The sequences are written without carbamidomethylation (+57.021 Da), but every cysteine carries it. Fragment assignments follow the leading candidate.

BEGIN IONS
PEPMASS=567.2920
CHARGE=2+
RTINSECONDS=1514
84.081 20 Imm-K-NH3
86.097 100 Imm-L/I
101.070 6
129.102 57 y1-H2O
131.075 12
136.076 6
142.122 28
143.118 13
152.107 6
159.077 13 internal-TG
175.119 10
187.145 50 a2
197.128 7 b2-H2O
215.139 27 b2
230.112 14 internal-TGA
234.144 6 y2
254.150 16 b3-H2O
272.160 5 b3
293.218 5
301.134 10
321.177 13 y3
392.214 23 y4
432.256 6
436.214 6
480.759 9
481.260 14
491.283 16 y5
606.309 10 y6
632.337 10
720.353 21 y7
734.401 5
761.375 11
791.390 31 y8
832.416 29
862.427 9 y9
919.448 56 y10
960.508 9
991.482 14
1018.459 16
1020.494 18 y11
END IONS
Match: ITGAANDVASSK (prob. 99%)
Modified residues: none
Chemical formula: C46H80N14O19
Precursor error: -2.6 ppm
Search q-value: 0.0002
Residues whose order the peaks leave open: S11-K12

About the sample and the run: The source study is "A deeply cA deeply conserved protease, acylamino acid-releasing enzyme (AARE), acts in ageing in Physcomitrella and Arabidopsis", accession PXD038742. Recorded for this sample: organism: Physcomitrella patens. Digested with trypsin. The instrument in this experiment was Q Exactive.